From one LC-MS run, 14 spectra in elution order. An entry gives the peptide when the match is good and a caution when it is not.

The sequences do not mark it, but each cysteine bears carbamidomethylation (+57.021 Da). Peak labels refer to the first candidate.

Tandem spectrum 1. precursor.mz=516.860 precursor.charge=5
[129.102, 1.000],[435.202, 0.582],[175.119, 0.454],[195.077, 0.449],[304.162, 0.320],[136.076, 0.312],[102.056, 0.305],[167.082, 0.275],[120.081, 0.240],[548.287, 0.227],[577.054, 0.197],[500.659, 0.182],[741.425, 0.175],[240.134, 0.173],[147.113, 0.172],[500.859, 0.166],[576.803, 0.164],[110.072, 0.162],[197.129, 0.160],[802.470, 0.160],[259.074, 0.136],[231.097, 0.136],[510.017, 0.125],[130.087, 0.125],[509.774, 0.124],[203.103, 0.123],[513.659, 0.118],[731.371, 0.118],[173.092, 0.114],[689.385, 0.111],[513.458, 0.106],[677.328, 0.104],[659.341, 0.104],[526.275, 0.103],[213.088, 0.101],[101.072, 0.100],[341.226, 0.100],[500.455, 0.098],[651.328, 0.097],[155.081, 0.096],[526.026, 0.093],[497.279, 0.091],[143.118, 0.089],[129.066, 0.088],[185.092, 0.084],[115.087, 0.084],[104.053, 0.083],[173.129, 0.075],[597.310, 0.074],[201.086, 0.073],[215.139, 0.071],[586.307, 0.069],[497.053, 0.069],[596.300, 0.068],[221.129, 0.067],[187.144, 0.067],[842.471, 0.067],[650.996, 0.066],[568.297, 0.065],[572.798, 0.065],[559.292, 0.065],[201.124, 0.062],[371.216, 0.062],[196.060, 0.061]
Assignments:
a1 102.056
immonium M 104.053
y1 175.119
b2-CH4SO 213.088
b2-H2O 259.074
y2 304.162
y3 435.202
p-NH3^5 513.458
p-NH3^5 isotope 513.659
y4 548.287
y15+++ 659.341
y5 677.328
y11++ 731.371
Possible peptides: {"EM[Oxidation]AEKEKEKIEREKEELMER": "90%"}
Share of listed intensity explained: 28%

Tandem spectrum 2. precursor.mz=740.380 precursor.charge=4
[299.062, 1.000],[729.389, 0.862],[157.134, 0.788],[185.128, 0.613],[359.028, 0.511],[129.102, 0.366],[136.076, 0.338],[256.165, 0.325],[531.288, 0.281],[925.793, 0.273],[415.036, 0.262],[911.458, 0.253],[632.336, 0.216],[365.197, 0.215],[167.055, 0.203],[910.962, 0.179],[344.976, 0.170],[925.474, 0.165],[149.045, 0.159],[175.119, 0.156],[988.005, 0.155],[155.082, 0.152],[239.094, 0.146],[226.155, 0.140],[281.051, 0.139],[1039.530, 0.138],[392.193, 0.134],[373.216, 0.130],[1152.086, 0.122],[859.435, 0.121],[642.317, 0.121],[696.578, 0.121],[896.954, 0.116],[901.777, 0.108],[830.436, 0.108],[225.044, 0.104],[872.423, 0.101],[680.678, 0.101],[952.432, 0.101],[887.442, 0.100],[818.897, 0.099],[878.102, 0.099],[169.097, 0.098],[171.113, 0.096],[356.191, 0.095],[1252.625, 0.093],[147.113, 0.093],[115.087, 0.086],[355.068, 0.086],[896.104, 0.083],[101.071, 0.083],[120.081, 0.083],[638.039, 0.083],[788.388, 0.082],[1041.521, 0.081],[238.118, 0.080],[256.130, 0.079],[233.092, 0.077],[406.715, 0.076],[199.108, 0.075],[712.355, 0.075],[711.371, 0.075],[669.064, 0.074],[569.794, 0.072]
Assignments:
int. PG 155.082
a2 157.134
int. PA 169.097
int. TP-CO 171.113
y1 175.119
b2 185.128
int. TP 199.108
int. PK 226.155
int. SPA-H2O 238.118
int. SPA 256.130
b3 256.165
y3-NH3 356.191
y7++ 365.197
y3 373.216
y8-H2O++ 406.715
y5 531.288
y12++ 569.794
y6 632.336
y7-H2O 711.371
y7-NH3 712.355
y7 729.389
y8 830.436
y27+++ 878.102
y28+++ 901.777
b19++ 910.962
b19++ isotope 911.458
b21++ 988.005
y11 1041.521
y25++ 1252.625
Possible peptides: {"ALAAGADSPKTEEARPSPAPGPGTPTGTPTR": "90%"}
Share of listed intensity explained: 49%

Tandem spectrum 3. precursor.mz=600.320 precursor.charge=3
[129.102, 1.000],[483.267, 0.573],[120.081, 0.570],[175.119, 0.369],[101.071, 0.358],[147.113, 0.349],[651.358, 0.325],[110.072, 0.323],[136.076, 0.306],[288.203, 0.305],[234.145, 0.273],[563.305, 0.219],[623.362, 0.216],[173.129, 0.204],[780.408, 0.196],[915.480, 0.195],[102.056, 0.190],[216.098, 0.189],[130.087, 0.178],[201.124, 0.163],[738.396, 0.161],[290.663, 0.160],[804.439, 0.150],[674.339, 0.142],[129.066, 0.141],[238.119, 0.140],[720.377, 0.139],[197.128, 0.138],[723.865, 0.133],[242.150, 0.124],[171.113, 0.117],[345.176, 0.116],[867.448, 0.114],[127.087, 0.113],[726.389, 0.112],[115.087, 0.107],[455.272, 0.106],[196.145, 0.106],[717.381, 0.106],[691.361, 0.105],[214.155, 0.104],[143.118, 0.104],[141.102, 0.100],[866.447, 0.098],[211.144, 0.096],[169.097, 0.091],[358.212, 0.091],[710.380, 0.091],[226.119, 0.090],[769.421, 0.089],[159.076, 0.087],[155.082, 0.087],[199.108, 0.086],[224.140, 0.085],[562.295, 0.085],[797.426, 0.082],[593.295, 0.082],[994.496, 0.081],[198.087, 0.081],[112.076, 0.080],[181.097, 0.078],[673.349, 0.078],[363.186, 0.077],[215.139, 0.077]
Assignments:
immonium Q 101.071
immonium E 102.056
y1-H2O 129.102
y1-NH3 130.087
y1 147.113
y2 234.145
b6++ 290.663
y3-H2O 345.176
y3 363.186
a5 455.272
b5 483.267
y5 563.305
a7 623.362
b7 651.358
y6-H2O 673.349
y6-NH3 674.339
y6 691.361
b8-H2O 720.377
b8 738.396
y7 804.439
b9 866.447
b9 isotope 867.448
y8-NH3 915.480
b10 994.496
Possible peptides: {"RPSAAPASQQLQSLESK as its M+1 isotope": "90%"}
Share of listed intensity explained: 49%

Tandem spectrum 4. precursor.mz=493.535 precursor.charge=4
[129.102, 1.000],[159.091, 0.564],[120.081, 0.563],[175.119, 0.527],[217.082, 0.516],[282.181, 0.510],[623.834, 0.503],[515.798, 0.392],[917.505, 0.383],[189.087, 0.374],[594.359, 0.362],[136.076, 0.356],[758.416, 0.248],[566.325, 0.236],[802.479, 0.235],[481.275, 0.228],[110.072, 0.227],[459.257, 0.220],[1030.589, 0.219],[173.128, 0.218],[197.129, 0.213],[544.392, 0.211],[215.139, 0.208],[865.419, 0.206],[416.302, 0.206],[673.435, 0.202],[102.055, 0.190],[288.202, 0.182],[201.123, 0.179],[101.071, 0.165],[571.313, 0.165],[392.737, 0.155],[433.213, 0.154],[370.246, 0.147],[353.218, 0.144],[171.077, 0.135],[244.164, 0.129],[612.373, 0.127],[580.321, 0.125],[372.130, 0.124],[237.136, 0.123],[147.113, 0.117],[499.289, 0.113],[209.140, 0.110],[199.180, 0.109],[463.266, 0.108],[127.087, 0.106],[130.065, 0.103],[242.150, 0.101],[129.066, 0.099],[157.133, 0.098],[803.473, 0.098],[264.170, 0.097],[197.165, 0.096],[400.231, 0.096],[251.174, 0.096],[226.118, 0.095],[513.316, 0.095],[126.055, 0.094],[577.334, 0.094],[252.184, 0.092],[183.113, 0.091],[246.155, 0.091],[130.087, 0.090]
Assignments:
immonium Q 101.071
a1 102.055
y1 175.119
a2 215.139
y2 288.202
b3-H2O 353.218
int. IKQ 370.246
y6-H2O++ 392.737
y3 416.302
y7++ 459.257
b4-H2O 481.275
b4 499.289
y8++ 515.798
y4 544.392
y9-H2O++ 571.313
y9++ 580.321
b5-H2O 594.359
b5 612.373
y10++ 623.834
y5 673.435
y6 802.479
y7 917.505
y8 1030.589
Possible peptides: {"EIKQLLSELDEEKKIR": "99%"}
Share of listed intensity explained: 40%

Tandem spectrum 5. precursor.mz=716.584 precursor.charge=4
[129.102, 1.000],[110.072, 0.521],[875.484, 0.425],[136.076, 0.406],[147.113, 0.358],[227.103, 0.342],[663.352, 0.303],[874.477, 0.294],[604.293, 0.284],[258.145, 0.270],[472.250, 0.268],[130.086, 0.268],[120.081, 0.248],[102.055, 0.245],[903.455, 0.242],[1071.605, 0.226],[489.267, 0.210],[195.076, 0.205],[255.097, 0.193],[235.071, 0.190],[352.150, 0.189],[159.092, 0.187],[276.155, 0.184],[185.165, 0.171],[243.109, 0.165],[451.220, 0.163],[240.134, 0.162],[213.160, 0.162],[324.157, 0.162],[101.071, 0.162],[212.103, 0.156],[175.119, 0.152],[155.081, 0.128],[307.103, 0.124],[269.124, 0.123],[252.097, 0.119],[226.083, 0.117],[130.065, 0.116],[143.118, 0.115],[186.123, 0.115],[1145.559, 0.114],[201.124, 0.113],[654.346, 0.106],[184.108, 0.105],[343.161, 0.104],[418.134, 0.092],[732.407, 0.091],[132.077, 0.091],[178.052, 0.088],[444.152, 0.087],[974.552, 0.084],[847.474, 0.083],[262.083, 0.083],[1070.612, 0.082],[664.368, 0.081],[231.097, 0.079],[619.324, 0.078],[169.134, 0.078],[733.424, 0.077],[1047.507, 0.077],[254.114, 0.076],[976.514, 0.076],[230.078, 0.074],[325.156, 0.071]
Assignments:
immonium Q 101.071
immonium E 102.055
immonium H 110.072
immonium F 120.081
y1-H2O 129.102
y1-NH3 130.086
immonium Y 136.076
y1 147.113
immonium W 159.092
a2 184.108
b2-NH3 195.076
b2 212.103
b3-NH3 252.097
y2-H2O 258.145
b3 269.124
y2 276.155
int. IDN 343.161
y4 489.267
y5 604.293
y7 903.455
y9 1145.559
Possible peptides: {"NPGNQAAYEHFETMKNQWIDNVEK": "90%"}
Share of listed intensity explained: 48%

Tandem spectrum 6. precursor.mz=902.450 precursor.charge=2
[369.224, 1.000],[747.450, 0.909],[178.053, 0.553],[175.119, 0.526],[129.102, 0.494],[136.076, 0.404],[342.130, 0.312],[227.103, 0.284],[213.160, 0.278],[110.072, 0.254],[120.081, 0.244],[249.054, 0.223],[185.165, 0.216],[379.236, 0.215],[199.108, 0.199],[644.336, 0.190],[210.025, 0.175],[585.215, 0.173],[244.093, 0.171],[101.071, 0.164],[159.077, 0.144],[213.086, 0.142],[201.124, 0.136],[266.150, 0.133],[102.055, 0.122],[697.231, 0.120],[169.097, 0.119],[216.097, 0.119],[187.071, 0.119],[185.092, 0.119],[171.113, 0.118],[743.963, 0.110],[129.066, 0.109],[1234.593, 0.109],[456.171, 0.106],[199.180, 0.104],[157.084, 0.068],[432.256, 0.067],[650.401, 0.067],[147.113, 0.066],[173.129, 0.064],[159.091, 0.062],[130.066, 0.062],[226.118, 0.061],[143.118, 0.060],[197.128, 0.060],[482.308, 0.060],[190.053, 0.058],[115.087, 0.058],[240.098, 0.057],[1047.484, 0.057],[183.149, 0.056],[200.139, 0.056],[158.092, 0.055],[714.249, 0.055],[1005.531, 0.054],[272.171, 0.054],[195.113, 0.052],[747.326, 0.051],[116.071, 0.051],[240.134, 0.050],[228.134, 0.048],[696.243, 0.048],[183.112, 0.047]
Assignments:
a1 101.071
immonium E 102.055
y1-NH3 158.092
y1 175.119
b2-NH3 213.086
int. PPA 266.150
y2 272.171
int. PED 342.130
y3 369.224
int. PPAL 379.236
int. PEDN 456.171
y4 482.308
int. PEDNE 585.215
y6 650.401
y7 747.450
y9 1005.531
y11 1234.593
Possible peptides: {"QTLPEDNEEPPALPPR as its M+1 isotope": "90%"}
Share of listed intensity explained: 40%

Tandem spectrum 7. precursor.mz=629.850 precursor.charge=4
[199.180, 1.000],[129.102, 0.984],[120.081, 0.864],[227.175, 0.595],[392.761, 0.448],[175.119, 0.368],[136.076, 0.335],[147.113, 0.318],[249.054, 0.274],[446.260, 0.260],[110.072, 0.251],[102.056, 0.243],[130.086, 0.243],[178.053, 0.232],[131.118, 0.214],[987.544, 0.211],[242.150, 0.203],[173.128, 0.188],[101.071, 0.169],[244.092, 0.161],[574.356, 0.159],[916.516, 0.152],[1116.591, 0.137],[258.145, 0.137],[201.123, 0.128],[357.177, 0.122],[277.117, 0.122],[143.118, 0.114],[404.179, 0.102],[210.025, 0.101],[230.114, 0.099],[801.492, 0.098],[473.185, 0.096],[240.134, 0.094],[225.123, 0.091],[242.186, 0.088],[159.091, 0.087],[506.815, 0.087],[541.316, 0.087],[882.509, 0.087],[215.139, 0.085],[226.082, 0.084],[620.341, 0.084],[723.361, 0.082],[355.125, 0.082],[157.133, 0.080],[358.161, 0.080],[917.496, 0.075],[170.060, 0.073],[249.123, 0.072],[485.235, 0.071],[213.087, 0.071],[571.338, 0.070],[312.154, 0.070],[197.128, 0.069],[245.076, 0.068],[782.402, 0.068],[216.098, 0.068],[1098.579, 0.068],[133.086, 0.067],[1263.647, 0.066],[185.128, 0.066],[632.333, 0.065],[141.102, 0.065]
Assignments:
immonium Q 101.071
immonium E 102.056
immonium F 120.081
y1-H2O 129.102
y1-NH3 130.086
y1 147.113
a2 199.180
b2 227.175
y2-H2O 258.145
int. NEL 357.177
y4 446.260
int. LQNE 485.235
y5 574.356
y11++ 632.333
y13-NH3++ 723.361
y14++ 782.402
y8 916.516
y9 987.544
y10-H2O 1098.579
y10 1116.591
y11 1263.647
Possible peptides: {"LLLQNELKTQAFEADNLKGLEK as its M+1 isotope": "85%"}
Share of listed intensity explained: 52%

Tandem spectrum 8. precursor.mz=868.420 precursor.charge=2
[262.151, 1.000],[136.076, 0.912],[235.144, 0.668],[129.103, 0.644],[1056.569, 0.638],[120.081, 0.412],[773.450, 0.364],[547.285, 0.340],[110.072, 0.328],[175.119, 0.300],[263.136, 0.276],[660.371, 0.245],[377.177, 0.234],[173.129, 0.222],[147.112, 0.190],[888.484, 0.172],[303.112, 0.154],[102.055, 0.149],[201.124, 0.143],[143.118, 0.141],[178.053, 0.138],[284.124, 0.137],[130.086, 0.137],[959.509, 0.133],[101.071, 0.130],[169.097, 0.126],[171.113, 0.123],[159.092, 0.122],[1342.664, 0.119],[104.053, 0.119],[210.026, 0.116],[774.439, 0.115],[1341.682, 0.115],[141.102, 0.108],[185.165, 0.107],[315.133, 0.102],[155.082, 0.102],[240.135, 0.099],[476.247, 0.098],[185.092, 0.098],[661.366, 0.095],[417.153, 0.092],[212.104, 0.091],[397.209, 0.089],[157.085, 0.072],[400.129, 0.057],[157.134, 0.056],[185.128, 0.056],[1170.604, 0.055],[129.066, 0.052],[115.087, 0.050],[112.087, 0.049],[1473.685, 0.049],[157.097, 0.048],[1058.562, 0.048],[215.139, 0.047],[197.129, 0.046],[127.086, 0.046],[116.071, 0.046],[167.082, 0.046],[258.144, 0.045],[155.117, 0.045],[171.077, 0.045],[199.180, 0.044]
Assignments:
immonium M 104.053
immonium R-NH3 112.087
immonium Y 136.076
int. PA-CO 141.102
int. AV-CO 143.118
int. LA-CO 157.134
int. PA 169.097
int. AV 171.113
y1 175.119
int. LA 185.128
int. NP 212.104
a2 235.144
y2 262.151
b2 263.136
int. PAD 284.124
y3 377.177
int. PADL 397.209
y4 476.247
y5 547.285
y6 660.371
y7 773.450
y8 888.484
y9 959.509
y10 1056.569
y11 1170.604
y13 1342.664
y14 1473.685
Possible peptides: {"YVMGN[Deamidated]NPADLLAVDSR": "95%", "YVMGNN[Deamidated]PADLLAVDSR": "5%"}
Share of listed intensity explained: 60%

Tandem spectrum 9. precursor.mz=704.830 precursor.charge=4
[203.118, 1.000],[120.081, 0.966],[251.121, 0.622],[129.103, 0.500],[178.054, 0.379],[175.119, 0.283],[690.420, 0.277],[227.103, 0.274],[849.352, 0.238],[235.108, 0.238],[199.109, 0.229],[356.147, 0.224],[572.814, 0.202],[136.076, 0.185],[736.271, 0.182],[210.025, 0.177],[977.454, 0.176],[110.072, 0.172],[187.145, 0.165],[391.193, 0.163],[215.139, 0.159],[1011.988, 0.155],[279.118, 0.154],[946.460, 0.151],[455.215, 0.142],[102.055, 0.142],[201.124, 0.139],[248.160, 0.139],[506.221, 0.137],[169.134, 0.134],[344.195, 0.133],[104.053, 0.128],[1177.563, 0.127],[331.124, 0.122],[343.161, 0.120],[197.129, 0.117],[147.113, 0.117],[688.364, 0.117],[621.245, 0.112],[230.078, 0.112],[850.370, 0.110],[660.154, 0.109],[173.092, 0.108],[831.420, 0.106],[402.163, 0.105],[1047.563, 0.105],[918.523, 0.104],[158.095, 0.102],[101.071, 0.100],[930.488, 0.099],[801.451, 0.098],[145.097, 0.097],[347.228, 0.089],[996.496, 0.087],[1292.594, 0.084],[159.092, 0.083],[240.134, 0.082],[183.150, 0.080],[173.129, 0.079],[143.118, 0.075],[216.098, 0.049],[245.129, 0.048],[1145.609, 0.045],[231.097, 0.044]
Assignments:
immonium Q 101.071
immonium E 102.055
immonium M 104.053
immonium F 120.081
y1-NH3 158.095
y1 175.119
a2 251.121
b2 279.118
y3 391.193
y4 506.221
y5 621.245
y6 736.271
y14++ 831.420
y7 849.352
y16++ 946.460
y8 977.454
y17++ 1011.988
y10 1177.563
y11 1292.594
Possible peptides: {"FMATN[Deamidated]DLMTELQKDSIKLDDDSER": "90%", "FMATNDLMTELQKDSIKLDDDSER as its M+1 isotope": "5%"}
Share of listed intensity explained: 36%

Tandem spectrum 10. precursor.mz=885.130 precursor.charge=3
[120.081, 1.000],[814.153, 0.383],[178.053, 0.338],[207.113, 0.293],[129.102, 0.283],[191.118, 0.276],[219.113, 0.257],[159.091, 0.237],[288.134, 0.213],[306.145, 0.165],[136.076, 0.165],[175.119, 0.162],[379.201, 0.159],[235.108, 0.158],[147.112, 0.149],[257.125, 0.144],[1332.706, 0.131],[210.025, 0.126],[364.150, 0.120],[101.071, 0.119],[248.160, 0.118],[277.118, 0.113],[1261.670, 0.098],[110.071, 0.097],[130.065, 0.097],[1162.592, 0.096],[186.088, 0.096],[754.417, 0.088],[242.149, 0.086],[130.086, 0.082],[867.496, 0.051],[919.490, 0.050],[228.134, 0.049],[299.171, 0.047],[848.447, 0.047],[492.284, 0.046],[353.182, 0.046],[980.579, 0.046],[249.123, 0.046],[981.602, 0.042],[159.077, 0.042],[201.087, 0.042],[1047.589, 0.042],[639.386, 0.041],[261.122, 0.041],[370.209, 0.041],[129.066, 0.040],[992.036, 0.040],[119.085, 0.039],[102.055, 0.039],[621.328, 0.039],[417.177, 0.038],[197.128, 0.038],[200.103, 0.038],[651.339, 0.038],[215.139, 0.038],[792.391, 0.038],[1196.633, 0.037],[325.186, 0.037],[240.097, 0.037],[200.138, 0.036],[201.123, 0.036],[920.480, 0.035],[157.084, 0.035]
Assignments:
immonium Q 101.071
immonium E 102.055
immonium F 120.081
int. GA 129.066
y1-H2O 129.102
y1-NH3 130.086
y1 147.112
int. AS 159.077
int. QG 186.088
a2 191.118
int. AQ 200.103
int. KA 200.138
int. EA 201.087
int. SF-CO 207.113
b2 219.113
int. NI 228.134
int. SF 235.108
int. GAL 242.149
y2 248.160
int. FE-CO 249.123
int. AQG 257.125
int. FE 277.118
b3-H2O 288.134
int. LAN 299.171
b3 306.145
int. SFE 364.150
int. QGAL 370.209
y3 379.201
y4 492.284
y5 621.328
y7 848.447
y8 919.490
y19-NH3++ 992.036
y9 1047.589
y10 1162.592
y11 1261.670
y12 1332.706
Possible peptides: {"FASFEAQGALANIAVDKANLEIMTK as its M+1 isotope": "90%"}
Share of listed intensity explained: 67%

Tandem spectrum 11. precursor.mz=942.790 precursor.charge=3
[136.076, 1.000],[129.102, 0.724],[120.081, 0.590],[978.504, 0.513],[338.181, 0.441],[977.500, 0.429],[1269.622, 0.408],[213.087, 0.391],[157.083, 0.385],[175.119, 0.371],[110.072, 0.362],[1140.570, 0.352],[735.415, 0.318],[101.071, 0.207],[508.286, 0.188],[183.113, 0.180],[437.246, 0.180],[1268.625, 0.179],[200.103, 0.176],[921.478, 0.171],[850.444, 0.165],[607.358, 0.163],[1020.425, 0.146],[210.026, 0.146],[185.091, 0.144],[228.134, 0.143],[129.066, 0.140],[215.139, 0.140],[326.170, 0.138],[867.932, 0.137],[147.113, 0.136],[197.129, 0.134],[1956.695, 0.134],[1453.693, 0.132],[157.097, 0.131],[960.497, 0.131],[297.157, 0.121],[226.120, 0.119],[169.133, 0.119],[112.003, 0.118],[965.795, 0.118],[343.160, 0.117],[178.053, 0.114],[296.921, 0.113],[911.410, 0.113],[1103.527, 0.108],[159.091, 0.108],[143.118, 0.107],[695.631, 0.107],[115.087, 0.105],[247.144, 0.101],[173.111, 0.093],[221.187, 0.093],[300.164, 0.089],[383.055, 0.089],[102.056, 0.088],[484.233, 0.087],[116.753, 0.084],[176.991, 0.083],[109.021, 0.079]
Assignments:
a2 101.071
b2 129.066
immonium Y 136.076
y1 175.119
b3 228.134
int. PDL 326.170
y2 338.181
b4 343.160
y3 437.246
y4 508.286
y5 607.358
y6 735.415
y7 850.444
y8 921.478
y9 978.504
b10 1020.425
y12 1269.622
Possible peptides: {"GAVDIDDNGYPDLIVGAYGAN[Deamidated]QVAVYR": "95%"}
Share of listed intensity explained: 39%

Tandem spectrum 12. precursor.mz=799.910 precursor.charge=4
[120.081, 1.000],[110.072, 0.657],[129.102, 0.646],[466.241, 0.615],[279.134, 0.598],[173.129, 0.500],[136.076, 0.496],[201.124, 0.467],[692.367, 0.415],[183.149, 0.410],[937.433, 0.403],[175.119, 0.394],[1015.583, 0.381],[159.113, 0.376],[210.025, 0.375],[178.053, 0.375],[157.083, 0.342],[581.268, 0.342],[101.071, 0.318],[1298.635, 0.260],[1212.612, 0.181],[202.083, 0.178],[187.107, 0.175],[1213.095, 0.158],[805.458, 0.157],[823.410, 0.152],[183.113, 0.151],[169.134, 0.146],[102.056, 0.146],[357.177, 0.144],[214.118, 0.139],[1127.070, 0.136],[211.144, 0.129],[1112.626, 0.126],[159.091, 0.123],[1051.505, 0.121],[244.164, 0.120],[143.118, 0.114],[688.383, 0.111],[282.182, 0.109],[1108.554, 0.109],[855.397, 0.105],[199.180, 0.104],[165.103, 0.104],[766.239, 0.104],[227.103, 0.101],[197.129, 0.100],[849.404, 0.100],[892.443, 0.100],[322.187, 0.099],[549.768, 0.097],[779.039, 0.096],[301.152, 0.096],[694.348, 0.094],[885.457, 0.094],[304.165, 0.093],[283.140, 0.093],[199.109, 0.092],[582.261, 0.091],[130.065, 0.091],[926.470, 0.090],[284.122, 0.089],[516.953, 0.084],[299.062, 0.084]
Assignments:
immonium E 102.056
immonium H 110.072
immonium F 120.081
immonium Y 136.076
int. SV-CO 159.113
a2 173.129
y1 175.119
b2-H2O 183.113
int. PL-CO 183.149
int. SV 187.107
b2 201.124
int. NS 202.083
int. PL 211.144
int. VN 214.118
b3-H2O 282.182
int. SVN-H2O 283.140
int. SVN 301.152
y2 322.187
int. INE 357.177
y4 466.241
y5 581.268
y6 694.348
y8 937.433
y21++ 1212.612
y11 1298.635
Possible peptides: {"LSVNSVTAGDYSRPLHISTFINELDSGFR as its M+1 isotope": "85%"}
Share of listed intensity explained: 53%

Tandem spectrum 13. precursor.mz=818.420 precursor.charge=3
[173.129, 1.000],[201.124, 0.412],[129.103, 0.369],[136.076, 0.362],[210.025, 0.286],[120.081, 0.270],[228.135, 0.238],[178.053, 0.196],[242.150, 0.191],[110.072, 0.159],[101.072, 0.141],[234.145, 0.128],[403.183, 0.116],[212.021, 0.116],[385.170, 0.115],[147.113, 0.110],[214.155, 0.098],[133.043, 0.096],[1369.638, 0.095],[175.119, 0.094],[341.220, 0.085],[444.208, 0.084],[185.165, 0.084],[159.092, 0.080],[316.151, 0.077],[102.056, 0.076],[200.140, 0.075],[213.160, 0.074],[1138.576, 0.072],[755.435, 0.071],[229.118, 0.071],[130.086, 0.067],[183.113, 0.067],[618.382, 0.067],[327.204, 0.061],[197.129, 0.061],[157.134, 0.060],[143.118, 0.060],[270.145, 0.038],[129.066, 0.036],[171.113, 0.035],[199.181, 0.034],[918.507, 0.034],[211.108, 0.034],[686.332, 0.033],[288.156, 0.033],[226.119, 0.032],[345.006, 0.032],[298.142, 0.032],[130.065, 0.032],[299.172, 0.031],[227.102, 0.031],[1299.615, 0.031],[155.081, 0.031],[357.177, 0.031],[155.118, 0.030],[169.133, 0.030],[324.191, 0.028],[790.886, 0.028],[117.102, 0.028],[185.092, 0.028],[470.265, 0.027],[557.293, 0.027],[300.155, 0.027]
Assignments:
immonium Q 101.072
immonium H 110.072
y1-H2O 129.103
y1-NH3 130.086
immonium C(cam) 133.043
immonium Y 136.076
int. VA-CO 143.118
y1 147.113
int. VA 171.113
a2 173.129
b2-H2O 183.113
int. IV-CO 185.165
int. VQ-CO 200.140
b2 201.124
int. IV 213.160
int. IQ-CO 214.155
int. VQ 228.135
int. DI 229.118
y2 234.145
int. IQ 242.150
b3-H2O 270.145
b3 288.156
int. LSD-H2O 298.142
int. QVA 299.172
int. LSD 316.151
int. VQV 327.204
int. QIV 341.220
int. DIQ 357.177
b4-H2O 385.170
b4 403.183
int. SDIQ 444.208
int. DIQI 470.265
y6 618.382
y7 755.435
y8 918.507
Possible peptides: {"SLSDIQIVQVACGYYHSLALSK as its M+1 isotope": "35%", "SLSDIQIVQ[Deamidated]VACGYYHSLALSK": "30%", "SLSDIQ[Deamidated]IVQVACGYYHSLALSK": "25%"}

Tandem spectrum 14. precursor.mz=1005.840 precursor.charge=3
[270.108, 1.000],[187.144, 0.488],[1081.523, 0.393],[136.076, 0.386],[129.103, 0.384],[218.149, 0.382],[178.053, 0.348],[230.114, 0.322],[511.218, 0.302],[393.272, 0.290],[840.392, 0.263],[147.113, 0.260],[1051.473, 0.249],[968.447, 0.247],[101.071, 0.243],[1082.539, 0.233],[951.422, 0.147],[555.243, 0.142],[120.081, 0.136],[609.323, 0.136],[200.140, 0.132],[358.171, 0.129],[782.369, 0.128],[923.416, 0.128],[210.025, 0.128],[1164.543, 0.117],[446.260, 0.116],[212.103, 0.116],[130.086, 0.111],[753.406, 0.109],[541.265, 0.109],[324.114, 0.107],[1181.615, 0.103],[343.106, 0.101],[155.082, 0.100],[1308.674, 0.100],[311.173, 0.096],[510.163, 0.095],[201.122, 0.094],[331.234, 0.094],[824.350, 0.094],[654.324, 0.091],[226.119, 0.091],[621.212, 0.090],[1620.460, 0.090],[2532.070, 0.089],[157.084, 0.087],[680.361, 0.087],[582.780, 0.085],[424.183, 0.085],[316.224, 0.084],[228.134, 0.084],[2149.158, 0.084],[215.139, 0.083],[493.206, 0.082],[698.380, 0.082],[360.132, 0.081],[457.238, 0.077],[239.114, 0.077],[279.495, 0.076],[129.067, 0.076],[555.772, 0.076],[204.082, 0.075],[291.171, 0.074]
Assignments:
immonium Q 101.071
y1-H2O 129.103
y1-NH3 130.086
immonium Y 136.076
y1 147.113
a2 187.144
y2-H2O 200.140
y2-NH3 201.122
b2 215.139
y2 218.149
int. PGD 270.108
y3 331.234
int. TQQ 358.171
int. QCA 360.132
int. PGDPG 424.183
y4 446.260
int. VTQQ 457.238
int. CAYD 510.163
int. PGDPGS 511.218
y9++ 541.265
int. PGSPTD 555.243
y5 609.323
y6 680.361
y7 840.392
y8-NH3 951.422
y8 968.447
y9 1081.523
y11 1308.674
Possible peptides: {"TLPGDPGSPTDVQLVTQQVIQCAYDIAK as its M+1 isotope": "40%", "TLPGDPGSPTDVQ[Deamidated]LVTQQVIQCAYDIAK": "30%", "TLPGDPGSPTDVQLVTQ[Deamidated]QVIQCAYDIAK": "20%"}

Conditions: The origin of the sample is Homo sapiens. Conditions of this sample: material: peripheral blood mononuclear cells; treatment: inflammatory stimulation; extract: cytoplasmic protein fraction; method: Q Exactive, shotgun LC-MS/MS. The proteins had been digested by trypsin. Peptide fragmentation: HCD.